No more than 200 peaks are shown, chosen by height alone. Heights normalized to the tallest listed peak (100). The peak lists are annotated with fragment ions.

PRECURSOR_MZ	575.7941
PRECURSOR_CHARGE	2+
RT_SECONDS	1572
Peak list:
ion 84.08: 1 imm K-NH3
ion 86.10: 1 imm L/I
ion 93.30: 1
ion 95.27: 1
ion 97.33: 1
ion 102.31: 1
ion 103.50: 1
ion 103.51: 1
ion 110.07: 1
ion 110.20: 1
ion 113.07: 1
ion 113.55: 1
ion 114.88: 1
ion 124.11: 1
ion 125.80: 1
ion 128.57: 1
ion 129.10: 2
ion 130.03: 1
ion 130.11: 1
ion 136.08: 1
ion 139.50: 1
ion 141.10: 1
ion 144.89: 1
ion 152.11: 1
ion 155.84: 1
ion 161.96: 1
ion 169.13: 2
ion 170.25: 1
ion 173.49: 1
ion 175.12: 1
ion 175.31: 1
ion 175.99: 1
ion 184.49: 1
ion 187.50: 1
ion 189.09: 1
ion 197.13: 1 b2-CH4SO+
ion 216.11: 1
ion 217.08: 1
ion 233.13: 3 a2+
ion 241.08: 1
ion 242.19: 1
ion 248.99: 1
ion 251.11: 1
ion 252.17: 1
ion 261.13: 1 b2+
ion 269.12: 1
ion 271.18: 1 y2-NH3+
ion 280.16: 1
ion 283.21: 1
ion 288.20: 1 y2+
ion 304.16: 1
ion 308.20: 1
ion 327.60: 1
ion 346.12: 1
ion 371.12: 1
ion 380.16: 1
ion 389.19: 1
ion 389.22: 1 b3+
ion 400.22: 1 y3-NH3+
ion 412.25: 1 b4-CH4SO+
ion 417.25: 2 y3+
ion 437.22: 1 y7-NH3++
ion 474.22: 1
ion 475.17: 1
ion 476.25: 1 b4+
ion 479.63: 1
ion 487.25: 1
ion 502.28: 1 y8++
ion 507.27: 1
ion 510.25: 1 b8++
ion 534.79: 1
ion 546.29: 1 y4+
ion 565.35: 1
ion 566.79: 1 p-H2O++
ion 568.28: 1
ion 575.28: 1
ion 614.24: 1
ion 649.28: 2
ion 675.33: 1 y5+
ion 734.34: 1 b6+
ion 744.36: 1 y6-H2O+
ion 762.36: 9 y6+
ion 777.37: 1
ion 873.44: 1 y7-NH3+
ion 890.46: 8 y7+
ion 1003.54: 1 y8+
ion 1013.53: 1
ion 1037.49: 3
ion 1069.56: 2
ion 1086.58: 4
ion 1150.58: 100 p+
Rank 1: M(+15.99)LKSEEERL
Assignment confidence: high, 99%
Error: +3.2 ppm; Share of listed intensity explained: 82%; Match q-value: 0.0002; Taxon: Homo sapiens; Observed mass: 1149.574 Da; Order not shown by the fragments: none

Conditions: Organism: Homo sapiens. Conditions of this sample: run type: fraction series; strain: SK-N-MC expressing HLA-A*02:01; material: cells; health: Ewing sarcoma; treatment: untreated; extract: HLA class I peptides (bb7.2 immunoprecipitation); fraction: 4. The peptides were measured without protease digestion. The spectra were recorded on Orbitrap Fusion.